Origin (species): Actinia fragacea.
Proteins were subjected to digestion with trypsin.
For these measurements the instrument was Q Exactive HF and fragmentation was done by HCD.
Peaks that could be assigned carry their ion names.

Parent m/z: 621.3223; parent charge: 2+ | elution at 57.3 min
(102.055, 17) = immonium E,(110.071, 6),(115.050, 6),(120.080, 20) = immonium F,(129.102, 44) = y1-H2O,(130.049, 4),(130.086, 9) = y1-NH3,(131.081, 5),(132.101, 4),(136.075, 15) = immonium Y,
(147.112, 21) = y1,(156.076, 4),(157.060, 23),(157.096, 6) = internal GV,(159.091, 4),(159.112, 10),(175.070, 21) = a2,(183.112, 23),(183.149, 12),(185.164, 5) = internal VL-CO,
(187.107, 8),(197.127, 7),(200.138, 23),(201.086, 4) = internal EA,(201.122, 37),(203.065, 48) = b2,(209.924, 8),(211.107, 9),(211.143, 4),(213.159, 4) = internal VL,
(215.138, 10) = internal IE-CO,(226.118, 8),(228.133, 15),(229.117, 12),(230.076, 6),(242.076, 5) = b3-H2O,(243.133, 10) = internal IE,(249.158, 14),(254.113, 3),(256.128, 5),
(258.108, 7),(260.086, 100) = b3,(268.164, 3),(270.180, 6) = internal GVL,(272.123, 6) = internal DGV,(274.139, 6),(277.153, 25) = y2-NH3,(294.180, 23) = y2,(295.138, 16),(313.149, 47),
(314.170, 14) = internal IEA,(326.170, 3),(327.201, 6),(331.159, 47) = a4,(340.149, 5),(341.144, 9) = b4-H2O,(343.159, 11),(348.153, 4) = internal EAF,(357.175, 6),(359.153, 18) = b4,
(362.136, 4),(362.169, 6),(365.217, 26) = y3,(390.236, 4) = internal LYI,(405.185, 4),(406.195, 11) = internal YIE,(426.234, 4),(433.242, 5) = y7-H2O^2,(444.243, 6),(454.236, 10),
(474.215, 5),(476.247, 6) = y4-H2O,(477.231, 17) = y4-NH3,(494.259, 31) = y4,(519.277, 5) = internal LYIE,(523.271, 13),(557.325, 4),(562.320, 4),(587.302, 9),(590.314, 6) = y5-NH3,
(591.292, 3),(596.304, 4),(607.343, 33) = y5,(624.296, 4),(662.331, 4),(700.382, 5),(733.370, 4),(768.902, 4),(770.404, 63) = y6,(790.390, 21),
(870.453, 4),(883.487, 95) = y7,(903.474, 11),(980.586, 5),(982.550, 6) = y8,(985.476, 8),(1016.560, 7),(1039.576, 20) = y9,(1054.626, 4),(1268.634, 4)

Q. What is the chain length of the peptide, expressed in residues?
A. Length: 11 residues.

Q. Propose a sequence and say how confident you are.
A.
  SDGVLYIEAFK (confidence 99%)

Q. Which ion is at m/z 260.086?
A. The signal at m/z 260.086 is annotated b3: the first 3 residues (SDG), charge 1+.

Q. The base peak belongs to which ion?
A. For m/z 260.086, the assignment is b3: the first 3 residues (SDG), charge 1+.

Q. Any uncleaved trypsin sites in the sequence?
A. No missed sites.